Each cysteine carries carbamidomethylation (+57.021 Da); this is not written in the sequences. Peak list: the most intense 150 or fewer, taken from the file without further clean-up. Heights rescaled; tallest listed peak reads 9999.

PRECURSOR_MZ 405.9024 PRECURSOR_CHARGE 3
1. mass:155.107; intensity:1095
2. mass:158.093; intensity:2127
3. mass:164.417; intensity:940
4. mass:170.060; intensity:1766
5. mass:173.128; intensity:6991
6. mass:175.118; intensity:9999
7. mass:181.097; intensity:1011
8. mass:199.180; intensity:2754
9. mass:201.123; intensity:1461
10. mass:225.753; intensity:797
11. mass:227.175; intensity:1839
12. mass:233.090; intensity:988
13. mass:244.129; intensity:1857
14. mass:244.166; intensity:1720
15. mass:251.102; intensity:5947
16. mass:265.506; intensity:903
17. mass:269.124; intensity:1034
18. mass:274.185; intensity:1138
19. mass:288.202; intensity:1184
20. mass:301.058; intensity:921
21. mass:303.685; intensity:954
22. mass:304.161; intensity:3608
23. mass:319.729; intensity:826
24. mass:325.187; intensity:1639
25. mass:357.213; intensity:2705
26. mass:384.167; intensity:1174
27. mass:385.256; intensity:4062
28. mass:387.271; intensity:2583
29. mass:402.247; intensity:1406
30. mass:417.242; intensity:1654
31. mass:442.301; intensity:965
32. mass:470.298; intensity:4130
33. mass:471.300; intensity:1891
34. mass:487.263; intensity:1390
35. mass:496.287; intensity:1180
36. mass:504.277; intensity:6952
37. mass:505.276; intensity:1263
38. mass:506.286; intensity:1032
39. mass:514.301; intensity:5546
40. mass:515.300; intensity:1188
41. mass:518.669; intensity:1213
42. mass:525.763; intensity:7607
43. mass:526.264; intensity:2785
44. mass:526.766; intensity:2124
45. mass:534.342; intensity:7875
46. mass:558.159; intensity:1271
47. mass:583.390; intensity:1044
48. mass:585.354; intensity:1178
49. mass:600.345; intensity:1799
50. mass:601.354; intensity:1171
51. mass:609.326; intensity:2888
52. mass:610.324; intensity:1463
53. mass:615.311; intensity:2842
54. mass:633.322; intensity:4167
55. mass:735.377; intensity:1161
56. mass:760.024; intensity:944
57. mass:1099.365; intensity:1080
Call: KDILLESLER
Conf.: 99%
Modifications: none | Chemical formula: C53H94N14O18 | Monoisotopic mass: 1214.6871 Da | Precursor error: -1.4 ppm | Intensity explained: 33% | Protein's organism: Aquifex aeolicus | Residues whose order the peaks leave open: K1-D2
Fragment annotation: 158.093 [y1-17]; 175.118 [y1]; 244.129 [b2]; 304.161 [y2]; 357.213 [b3]; 417.242 [y3]; 442.301 [a4]; 470.298 [b4]; 471.300 [b4 M+1]; 504.277 [y4]; 505.276 [y4 M+1]; 615.311 [y5-18]; 633.322 [y5]

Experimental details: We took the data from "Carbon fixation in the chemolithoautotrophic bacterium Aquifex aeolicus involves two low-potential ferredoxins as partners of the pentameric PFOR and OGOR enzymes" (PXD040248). This sample is of Aquifex aeolicus origin. Recorded for this sample: strain: VF5; material: cells; medium: SME mineral medium with H2/CO2 and thiosulfate; time: late exponential phase; extract: soluble fraction. enzyme=trypsin. For these measurements the instrument was Q Exactive and fragmentation was done by HCD.